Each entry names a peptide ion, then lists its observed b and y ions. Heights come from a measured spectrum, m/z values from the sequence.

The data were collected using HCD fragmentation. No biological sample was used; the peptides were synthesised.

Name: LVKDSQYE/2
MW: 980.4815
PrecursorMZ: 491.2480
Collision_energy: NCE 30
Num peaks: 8
148.060 95 y1
213.160 25 b2
311.124 60 y2
336.190 8 b6^2
456.282 7 b4
671.372 57 b6
769.336 100 y6
868.405 30 y7

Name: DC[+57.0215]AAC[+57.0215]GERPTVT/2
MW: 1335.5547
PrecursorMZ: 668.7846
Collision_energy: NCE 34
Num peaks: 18
120.066 10 y1
219.134 9 y2
276.065 97 b2
320.182 1 y3
347.102 97 b3
417.234 15 y4
418.139 27 b4
460.219 2 y8^2
460.671 2 b8^2
573.336 25 y5
578.170 4 b5
702.378 9 y6
759.400 77 y7
919.430 100 y8
990.467 81 y9
1061.504 61 y10
1118.435 5 b10
1217.504 2 b11

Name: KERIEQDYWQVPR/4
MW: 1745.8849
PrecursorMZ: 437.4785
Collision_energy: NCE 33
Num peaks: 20
136.589 7 y2^2
175.119 47 y1
186.124 2 y3^2
272.172 100 y2
328.690 3 b5^2
371.240 65 y3
392.719 8 b6^2
414.246 7 b3
416.872 1 b9^3
450.233 66 b7^2
499.299 58 y4
527.330 2 b4
531.764 33 b8^2
624.804 9 b9^2
656.373 5 b5
685.378 4 y5
688.833 3 b10^2
784.431 3 b6
899.458 16 b7
1062.521 7 b8

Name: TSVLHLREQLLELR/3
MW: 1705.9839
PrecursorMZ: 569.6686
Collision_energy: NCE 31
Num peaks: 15
175.119 17 y1
189.087 20 b2
288.155 15 b3
288.203 2 y2
401.239 3 b4
528.812 16 y8^2
538.298 5 b5
585.354 51 y9^2
645.880 3 b11^2
651.382 2 b6
653.883 100 y10^2
710.425 68 y11^2
759.959 30 y12^2
766.943 2 b13^2
803.475 11 y13^2

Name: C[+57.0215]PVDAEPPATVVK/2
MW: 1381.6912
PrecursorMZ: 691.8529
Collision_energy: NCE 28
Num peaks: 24
147.113 9 y1
246.181 12 y2
258.091 12 b2
345.250 3 y3
356.224 2 y7^2
357.159 53 b3
446.297 3 y4
472.186 19 b4
543.223 14 b5
563.311 1 y11^2
611.838 16 y12^2
614.387 6 y6
672.266 33 b6
711.440 100 y7
769.319 2 b7
840.483 17 y8
911.520 22 y9
937.408 3 b9
1026.547 43 y10
1038.456 4 b10
1125.615 14 y11
1137.525 4 b11
1222.668 1 y12
1236.593 2 b12

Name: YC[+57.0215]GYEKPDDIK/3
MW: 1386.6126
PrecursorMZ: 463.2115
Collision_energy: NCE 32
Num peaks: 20
147.113 69 y1
260.197 100 y2
294.155 8 y5^2
324.101 21 b2
358.203 2 y6^2
375.224 10 y3
381.123 33 b3
422.724 2 y7^2
490.251 6 y4
504.256 7 y8^2
532.767 26 y9^2
544.186 2 b4
587.304 65 y5
612.782 29 y10^2
673.229 1 b5
715.398 17 y6
844.441 13 y7
1007.504 4 y8
1064.526 2 y9
1128.430 1 b9

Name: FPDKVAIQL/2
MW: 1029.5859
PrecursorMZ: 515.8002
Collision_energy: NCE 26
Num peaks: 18
132.102 21 y1
245.128 10 b2
260.160 32 y2
329.682 1 b6^2
360.155 3 b3
373.245 6 y3
386.224 9 b7^2
442.266 100 y8^2
444.282 2 y4
450.253 55 b8^2
488.250 6 b4
587.319 10 b5
658.356 25 b6
671.445 5 y6
771.440 71 b7
786.472 32 y7
883.525 32 y8
899.499 29 b8

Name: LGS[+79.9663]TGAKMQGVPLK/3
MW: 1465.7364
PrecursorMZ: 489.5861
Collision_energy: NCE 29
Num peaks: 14
147.113 45 y1
171.113 23 b2
260.197 17 y2
321.203 7 y6^2
338.111 9 b3
357.250 100 y3
450.770 10 y8^2
486.289 12 y9^2
513.340 20 y5
514.800 48 y10^2
565.324 28 y11^2
641.398 14 y6
677.333 7 y13^2
772.439 20 y7

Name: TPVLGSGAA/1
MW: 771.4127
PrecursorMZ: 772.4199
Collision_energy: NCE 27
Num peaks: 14
161.092 1 y2
199.108 17 b2
218.114 2 y3
298.176 96 b3
305.146 5 y4
362.167 10 y5
411.260 100 b4
468.282 42 b5
475.251 88 y6
555.314 40 b6
574.320 9 y7
612.335 31 b7
671.372 20 y8
683.372 85 b8

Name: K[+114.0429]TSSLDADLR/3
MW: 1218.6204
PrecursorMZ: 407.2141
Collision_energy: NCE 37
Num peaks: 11
175.119 21 y1
288.203 100 y2
344.193 4 b2
403.230 17 y3
431.225 4 b3
474.267 18 y4
518.257 10 b4
589.294 29 y5
631.341 1 b5
702.378 3 y6
789.410 1 y7

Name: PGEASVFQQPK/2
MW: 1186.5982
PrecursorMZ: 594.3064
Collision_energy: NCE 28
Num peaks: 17
147.113 27 y1
155.081 50 b2
244.166 77 y2
284.124 95 b3
355.161 85 b4
372.224 14 y3
442.193 19 b5
500.283 14 y4
541.262 12 b6
647.351 100 y5
746.420 52 y6
816.389 8 b8
833.452 100 y7
904.489 82 y8
944.447 21 b9
1033.531 38 y9
1090.553 90 y10

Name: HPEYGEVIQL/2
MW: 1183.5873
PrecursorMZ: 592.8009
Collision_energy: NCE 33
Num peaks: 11
132.102 16 y1
235.119 29 b2
260.160 15 y2
364.162 3 b3
406.682 1 b7^2
527.225 5 b4
584.246 4 b5
713.289 54 b6
812.357 100 b7
925.441 31 b8
1053.500 5 b9

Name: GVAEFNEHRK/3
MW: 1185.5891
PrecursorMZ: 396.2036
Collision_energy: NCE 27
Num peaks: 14
147.113 1 y1
157.097 16 b2
228.134 1 b3
303.214 4 y2
342.183 4 y5^2
415.717 33 y6^2
440.273 9 y3
442.698 2 b8^2
480.238 15 y7^2
515.757 100 y8^2
569.315 6 y4
683.358 10 y5
830.427 11 y6
884.390 1 b8

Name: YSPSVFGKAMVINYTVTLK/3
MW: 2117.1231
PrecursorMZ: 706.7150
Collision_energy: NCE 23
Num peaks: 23
251.103 75 b2
260.197 7 y2
361.245 11 y3
476.279 14 y8^2
534.256 14 b5
534.763 4 b10^2
561.361 21 y5
584.297 14 b11^2
640.839 4 b12^2
681.324 7 b6
697.860 11 b13^2
719.410 18 y13^2
724.424 29 y6
792.945 57 y14^2
838.467 71 y7
842.479 18 y15^2
885.995 25 y16^2
934.521 100 y17^2
951.551 36 y8
978.037 14 y18^2
1050.619 11 y9
1068.518 11 b10
1167.587 14 b11